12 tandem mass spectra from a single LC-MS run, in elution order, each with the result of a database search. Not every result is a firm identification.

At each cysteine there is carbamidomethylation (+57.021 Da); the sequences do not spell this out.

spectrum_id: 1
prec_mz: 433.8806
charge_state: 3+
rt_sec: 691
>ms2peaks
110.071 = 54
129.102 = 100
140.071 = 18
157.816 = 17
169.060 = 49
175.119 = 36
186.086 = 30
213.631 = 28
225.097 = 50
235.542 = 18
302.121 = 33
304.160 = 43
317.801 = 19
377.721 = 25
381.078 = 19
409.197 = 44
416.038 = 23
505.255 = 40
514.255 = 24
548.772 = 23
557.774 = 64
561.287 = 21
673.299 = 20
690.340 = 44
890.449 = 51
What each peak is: 110.071 imm(H), 169.060 b2-NH3, 175.119 y1, 186.086 b2, 225.097 int SH, 304.160 y2, 505.255 y8-H2O 2+, 514.255 y8 2+, 548.772 y9-H2O 2+, 557.774 y9 2+, 561.287 y4, 673.299 y5-NH3, 690.340 y5, 890.449 y7
Sequence: GQSHTVEKEER (0.99)

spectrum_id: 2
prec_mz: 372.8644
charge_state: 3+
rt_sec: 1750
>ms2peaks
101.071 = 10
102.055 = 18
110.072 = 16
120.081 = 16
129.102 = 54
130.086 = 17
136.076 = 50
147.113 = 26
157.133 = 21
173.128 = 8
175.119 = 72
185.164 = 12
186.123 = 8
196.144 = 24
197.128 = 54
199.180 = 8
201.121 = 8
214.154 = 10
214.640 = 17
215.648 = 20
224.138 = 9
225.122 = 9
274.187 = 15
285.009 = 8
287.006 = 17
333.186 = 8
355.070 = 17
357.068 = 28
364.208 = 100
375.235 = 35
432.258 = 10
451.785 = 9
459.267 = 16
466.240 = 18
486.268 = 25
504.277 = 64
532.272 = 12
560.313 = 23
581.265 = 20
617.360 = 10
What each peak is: 102.055 imm(E), 110.072 imm(H), 120.081 imm(F), 129.102 y1-H2O, 130.086 y1-NH3, 147.113 y1
Sequence: KENHLNFSK (0.60); else something else (0.40)

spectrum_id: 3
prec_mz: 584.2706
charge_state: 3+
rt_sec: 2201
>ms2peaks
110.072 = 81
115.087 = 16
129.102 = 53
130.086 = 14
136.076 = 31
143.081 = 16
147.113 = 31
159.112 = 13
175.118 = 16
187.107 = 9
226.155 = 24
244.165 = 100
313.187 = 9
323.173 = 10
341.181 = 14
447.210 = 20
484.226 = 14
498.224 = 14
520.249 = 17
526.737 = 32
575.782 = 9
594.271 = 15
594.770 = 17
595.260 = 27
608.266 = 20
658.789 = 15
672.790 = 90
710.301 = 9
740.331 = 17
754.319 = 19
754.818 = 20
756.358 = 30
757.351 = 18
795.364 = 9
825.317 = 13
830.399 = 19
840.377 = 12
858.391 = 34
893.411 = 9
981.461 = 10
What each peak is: 110.072 imm(H), 129.102 y1-H2O, 130.086 y1-NH3, 136.076 imm(Y), 147.113 y1, 226.155 y2-H2O, 244.165 y2, 447.210 y7 2+, 498.224 b10 2+, 526.737 b11 2+, 608.266 b12 2+, 672.790 b13 2+, 754.319 b14 2+, 754.818 b14 2+ iso1, 756.358 y6, 757.351 b8, 840.377 y15 2+, 858.391 b9, 893.411 y7
Sequence: AGCRPAGSTHGYEYPK (0.99)

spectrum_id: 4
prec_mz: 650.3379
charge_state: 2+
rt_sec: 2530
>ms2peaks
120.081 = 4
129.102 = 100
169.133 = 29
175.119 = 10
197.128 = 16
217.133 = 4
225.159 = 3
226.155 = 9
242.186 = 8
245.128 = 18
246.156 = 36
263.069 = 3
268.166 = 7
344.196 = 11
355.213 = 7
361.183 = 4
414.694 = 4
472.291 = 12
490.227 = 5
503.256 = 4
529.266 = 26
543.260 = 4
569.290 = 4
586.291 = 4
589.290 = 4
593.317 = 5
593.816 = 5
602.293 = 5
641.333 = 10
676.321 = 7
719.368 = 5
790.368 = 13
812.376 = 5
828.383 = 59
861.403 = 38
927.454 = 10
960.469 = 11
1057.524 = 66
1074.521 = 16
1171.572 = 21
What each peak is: 120.081 imm(F), 175.119 y1, 226.155 b2, 344.196 int PFV, 355.213 b3-H2O, 414.694 y7 2+, 472.291 b4, 586.291 y10 2+, 602.293 y5, 641.333 parent-H2O 2+, 828.383 y7, 927.454 y8, 1074.521 y9, 1171.572 y10
Sequence: KPFVPENSPER (0.99)
Further peaks fit a co-eluting peptide: LKPVANSVEDAR [z=2] - 242.186 b2, 246.156 y2, 361.183 y3, 490.227 y4, 589.290 y5, 676.321 y6, 790.368 y7, 861.403 y8, 960.469 y9, 1057.524 y10

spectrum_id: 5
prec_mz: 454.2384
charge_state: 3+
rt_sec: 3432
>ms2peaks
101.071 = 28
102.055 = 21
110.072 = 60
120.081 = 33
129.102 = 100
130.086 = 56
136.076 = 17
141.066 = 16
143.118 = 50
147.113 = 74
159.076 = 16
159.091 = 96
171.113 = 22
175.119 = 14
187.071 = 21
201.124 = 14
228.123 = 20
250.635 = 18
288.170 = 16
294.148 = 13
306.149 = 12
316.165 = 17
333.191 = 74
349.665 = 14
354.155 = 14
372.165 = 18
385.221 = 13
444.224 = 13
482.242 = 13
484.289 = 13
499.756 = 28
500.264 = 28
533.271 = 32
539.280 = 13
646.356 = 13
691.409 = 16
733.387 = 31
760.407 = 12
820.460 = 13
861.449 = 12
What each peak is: 101.071 imm(Q), 102.055 imm(E), 110.072 imm(H), 120.081 imm(F), 129.102 y1-H2O, 130.086 y1-NH3, 147.113 y1, 159.091 imm(W), 201.124 int SL, 250.635 b4 2+, 306.149 b5-NH3 2+, 316.165 y2-NH3, 333.191 y2, 349.665 b6-NH3 2+, 354.155 int SFH-H2O, 372.165 int SFH, 444.224 y3-H2O, 499.756 y8 2+, 500.264 b4, 533.271 y4, 646.356 y5, 733.387 y6, 861.449 y7
Sequence: KSFHQSLAEWK (0.99)

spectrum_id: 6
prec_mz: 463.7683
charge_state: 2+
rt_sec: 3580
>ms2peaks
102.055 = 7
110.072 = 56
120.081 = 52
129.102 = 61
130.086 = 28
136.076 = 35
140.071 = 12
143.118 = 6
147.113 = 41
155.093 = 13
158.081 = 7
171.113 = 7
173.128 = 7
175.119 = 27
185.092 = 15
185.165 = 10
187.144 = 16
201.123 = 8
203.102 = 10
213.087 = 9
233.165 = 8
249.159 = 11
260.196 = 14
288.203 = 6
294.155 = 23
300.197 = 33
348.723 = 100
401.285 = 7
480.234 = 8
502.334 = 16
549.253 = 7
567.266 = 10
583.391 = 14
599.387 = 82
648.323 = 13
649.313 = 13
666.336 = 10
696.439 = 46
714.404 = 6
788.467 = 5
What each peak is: 102.055 a1, 175.119 y1, 203.102 a2, 213.087 b2-H2O, 288.203 y2, 300.197 y5 2+, 348.723 y6 2+, 401.285 y3, 502.334 y4, 599.387 y5, 696.439 y6
Sequence: ETPPTLIR (0.99)

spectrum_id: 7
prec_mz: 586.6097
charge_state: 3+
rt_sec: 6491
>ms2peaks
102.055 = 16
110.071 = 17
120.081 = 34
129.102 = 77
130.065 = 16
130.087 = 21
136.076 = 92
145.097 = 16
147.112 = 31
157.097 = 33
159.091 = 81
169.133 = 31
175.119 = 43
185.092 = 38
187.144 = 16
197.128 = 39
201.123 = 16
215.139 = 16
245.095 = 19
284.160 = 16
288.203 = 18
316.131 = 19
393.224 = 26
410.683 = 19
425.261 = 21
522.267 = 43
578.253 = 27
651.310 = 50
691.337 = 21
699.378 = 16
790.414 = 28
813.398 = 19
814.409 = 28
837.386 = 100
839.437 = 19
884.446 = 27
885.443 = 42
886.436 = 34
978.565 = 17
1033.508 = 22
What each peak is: 102.055 imm(E), 120.081 imm(F), 136.076 imm(Y), 145.097 a2, 157.097 int SP-CO, 159.091 imm(W), 169.133 int PV-CO, 175.119 y1, 185.092 int SP, 197.128 int PV, 284.160 int SPV, 316.131 int WE, 393.224 y3, 410.683 y6-NH3 2+, 522.267 y4, 651.310 y5, 837.386 y6, 1033.508 y8
Sequence: ATYSTNSPVWEEAFR (0.90)

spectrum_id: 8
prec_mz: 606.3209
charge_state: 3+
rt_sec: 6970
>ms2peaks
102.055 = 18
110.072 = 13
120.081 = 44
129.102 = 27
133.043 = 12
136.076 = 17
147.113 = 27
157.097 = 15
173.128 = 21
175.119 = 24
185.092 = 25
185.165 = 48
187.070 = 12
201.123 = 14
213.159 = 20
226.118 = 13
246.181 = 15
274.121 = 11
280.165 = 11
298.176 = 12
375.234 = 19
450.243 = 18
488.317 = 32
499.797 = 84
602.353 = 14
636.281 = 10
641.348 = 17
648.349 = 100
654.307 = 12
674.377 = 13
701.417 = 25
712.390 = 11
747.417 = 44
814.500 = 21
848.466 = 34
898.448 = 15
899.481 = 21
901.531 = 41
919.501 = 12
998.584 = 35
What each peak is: 102.055 imm(E), 133.043 imm(C(cam)), 175.119 y1, 280.165 int PTV-H2O, 298.176 int PTV, 375.234 y3, 488.317 y4, 641.348 b6, 648.349 y5, 712.390 b7, 747.417 y6, 848.466 y7, 898.448 b9, 919.501 y8
Sequence: TPTVLEAGEATVCLTVR (0.95)
Further peaks fit a co-eluting peptide: VLPSIVNEVLK [z=2] - 147.113 y1, 213.159 b2, 602.353 y5, 701.417 y6, 814.500 y7, 901.531 y8, 998.584 y9

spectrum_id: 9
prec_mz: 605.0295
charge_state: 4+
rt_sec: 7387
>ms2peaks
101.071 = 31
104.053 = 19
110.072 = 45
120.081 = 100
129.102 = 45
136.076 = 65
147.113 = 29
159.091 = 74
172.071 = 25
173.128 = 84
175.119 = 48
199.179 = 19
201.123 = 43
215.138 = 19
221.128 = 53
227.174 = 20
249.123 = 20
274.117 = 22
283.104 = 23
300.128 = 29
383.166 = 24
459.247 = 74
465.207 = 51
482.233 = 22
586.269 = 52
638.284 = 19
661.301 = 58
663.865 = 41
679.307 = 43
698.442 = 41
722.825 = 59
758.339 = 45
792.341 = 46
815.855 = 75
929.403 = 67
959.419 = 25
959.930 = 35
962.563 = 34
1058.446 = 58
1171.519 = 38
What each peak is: 101.071 imm(Q), 104.053 imm(M), 110.072 imm(H), 120.081 imm(F), 159.091 imm(W), 172.071 b2, 173.128 int TV-CO, 175.119 y1, 201.123 int TV, 274.117 int SW, 283.104 b3-NH3, 300.128 b3, 383.166 b4-H2O, 459.247 y3, 465.207 y7 2+, 482.233 b5-H2O, 586.269 y9 2+, 661.301 y5, 679.307 y10 2+, 722.825 y11 2+, 758.339 y12 2+, 792.341 y6, 815.855 y13 2+, 929.403 y7, 959.419 y16 2+, 1058.446 y8, 1171.519 y9
Sequence: NGQTVSSLDASWLEHMSDHFR (0.99)

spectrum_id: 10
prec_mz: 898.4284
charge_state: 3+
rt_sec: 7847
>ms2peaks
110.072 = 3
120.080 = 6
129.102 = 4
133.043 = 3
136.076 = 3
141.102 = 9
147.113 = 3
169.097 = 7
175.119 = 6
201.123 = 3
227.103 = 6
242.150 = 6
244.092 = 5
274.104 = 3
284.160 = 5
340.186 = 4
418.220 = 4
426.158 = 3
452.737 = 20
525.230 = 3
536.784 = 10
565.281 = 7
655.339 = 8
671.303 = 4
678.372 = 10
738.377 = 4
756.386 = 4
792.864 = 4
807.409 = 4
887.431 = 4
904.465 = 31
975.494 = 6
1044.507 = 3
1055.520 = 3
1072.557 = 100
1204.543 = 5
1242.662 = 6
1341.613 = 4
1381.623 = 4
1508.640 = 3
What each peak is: 120.080 imm(F), 133.043 imm(C(cam)), 141.102 int PA-CO, 169.097 int PA, 175.119 y1, 201.123 int VT, 227.103 int PE, 242.150 b2, 244.092 int EGG, 274.104 int SEG, 340.186 int PEI, 418.220 y3, 452.737 y7 2+, 536.784 y9 2+, 565.281 y4, 655.339 b7, 678.372 y5, 738.377 b8-H2O, 756.386 b8, 807.409 y6, 887.431 b9, 904.465 y7, 975.494 y8, 1055.520 y9-NH3, 1072.557 y9, 1242.662 y11, 1508.640 b15
Sequence: LQEGGAVTMTCSSEGLPAPEIFWGR (0.99)

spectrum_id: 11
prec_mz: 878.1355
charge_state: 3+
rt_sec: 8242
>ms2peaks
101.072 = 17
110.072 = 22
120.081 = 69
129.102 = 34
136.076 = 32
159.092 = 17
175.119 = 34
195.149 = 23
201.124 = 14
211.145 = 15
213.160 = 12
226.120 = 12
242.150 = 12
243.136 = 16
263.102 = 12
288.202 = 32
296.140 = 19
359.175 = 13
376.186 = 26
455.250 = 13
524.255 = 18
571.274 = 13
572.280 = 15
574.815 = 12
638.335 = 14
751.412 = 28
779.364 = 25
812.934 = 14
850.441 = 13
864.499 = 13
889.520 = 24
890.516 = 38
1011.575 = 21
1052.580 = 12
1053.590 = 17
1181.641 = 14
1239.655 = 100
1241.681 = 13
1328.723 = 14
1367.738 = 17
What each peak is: 101.072 a1, 120.081 imm(F), 175.119 y1, 213.160 int VL, 226.120 int QP, 455.250 b8 2+, 574.815 b11-H2O 2+, 638.335 y5, 751.412 y6, 779.364 b7-NH3, 864.499 y7, 1011.575 y8, 1239.655 y10, 1367.738 y11
Sequence: QNKNPDVLLGSVQPMFLLTNTFR (0.90)

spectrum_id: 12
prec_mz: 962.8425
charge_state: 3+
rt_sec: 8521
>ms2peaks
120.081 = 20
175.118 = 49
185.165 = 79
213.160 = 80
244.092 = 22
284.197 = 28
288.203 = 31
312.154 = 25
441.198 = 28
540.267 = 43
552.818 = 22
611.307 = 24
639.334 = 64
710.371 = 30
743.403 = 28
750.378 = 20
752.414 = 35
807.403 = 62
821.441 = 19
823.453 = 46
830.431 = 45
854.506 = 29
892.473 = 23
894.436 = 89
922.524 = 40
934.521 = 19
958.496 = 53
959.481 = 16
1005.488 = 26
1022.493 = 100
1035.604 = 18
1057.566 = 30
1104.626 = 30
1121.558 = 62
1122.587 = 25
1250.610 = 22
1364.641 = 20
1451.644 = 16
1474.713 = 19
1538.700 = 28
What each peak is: 175.118 y1, 185.165 a2, 213.160 b2, 244.092 int NE, 284.197 b3, 288.203 y2, 312.154 int PVD, 441.198 int PVDE, 540.267 int PVDEV, 639.334 int PVDEVV, 743.403 y7-CH4SO, 750.378 y6, 807.403 y7, 823.453 b8, 830.431 y8-CH4SO, 894.436 y8, 922.524 b9, 958.496 y9-CH4SO, 1022.493 y9, 1035.604 b10, 1057.566 y10-CH4SO, 1104.626 b11-H2O, 1121.558 y10, 1250.610 y11, 1364.641 y12, 1474.713 y14-CH4SO, 1538.700 y14
Sequence: VIAPVDEVVISILSSNEVQSGSEM[+15.9949]VLR (0.99)

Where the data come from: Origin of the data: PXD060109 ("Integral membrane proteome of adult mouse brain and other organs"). In terms of species, the sample is from Mus musculus. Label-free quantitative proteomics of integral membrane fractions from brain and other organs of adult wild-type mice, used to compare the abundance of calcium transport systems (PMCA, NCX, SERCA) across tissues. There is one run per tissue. Membrane preparations extracted with 100 mM Na2CO3 pH 11, pellets solubilized in ComplexioLyte91, short SDS-PAGE, in-gel tryptic digestion; nanoLC C18 reversed-phase, LTQ Orbitrap XL (also Q Exactive HF-X), label-free quantification. Recorded for this sample: genotype: wild type; material: spleen; extract: integral membrane fraction (carbonate-extracted); time: adult. Digestion of the proteins employed trypsin.